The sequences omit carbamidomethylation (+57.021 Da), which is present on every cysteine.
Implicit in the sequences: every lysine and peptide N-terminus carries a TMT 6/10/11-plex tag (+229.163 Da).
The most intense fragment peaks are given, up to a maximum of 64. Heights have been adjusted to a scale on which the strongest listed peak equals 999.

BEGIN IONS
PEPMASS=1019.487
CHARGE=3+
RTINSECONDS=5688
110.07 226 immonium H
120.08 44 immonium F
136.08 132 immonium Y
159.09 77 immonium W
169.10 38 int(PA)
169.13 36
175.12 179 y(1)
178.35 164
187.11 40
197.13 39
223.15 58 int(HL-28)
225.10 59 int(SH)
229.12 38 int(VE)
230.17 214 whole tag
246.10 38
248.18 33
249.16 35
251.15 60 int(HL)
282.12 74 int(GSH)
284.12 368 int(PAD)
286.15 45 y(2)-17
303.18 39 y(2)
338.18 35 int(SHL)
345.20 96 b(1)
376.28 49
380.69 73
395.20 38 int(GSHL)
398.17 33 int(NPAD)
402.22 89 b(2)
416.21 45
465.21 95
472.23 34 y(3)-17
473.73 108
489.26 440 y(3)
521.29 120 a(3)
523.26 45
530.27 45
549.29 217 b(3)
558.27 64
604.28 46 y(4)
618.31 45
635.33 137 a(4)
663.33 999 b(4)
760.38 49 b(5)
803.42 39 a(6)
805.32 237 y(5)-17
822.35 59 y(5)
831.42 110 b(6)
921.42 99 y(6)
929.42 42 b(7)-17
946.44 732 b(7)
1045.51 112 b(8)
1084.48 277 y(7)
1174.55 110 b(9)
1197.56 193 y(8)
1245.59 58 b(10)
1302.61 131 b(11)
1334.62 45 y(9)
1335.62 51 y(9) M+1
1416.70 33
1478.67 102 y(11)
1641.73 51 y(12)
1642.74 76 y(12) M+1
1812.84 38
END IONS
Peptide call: DGFNPADVEAGLYGSHLYVW[Dioxidation]DWQR (0.90)
Molecular formula: C137[13C]4H195N34[15N]O42
Calculated monoisotopic mass: 3055.4303 Da
Backbone bonds with an ion: 22 of 23
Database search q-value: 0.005
Protein match: Methanethiol oxidase (SELENBP1, Q13228)
Protein's organism: Homo sapiens
Observed mass: 3055.439 Da
Order not shown by the fragments: G14-S15

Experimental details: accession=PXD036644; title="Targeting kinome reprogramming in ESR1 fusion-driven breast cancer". Organisms in this study: Homo sapiens and Mus musculus. Peptides were produced with trypsin as the protease. Spectra were recorded on LTQ Orbitrap using HCD fragmentation.